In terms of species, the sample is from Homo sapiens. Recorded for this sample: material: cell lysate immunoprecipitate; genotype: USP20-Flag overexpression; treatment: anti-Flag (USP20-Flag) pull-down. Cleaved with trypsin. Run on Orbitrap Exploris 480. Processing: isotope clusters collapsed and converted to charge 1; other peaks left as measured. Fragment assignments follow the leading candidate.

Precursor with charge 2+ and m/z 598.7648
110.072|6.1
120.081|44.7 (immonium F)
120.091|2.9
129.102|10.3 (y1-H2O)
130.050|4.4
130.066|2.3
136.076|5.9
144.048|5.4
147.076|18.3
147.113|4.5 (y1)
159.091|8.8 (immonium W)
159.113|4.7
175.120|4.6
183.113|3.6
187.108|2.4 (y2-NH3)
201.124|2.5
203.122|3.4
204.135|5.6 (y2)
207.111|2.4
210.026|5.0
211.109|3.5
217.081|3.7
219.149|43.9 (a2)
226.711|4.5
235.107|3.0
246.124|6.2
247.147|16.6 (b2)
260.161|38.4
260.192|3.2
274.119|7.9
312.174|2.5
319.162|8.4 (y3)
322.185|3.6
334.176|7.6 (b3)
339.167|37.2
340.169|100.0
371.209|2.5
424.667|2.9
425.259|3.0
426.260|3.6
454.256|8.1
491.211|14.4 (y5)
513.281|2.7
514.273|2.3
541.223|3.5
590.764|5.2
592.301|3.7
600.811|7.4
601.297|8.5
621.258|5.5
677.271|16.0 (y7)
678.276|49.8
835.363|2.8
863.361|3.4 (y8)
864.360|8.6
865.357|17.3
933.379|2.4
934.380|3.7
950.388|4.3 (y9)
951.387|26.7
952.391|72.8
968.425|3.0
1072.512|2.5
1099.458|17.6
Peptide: VFSWGEGDDGK
Posterior probability: 0.99
Competing matches: none close
Molecular formula: C53H73N13O19; Theoretical neutral mass: 1195.5146 Da; Precursor error: +0.4 ppm; Bonds covered: 7 of 10; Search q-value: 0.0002; Source protein: E3 ubiquitin-protein ligase HERC2 (HERC2, O95714); Taxon: Homo sapiens; Neutral mass: 1195.515 Da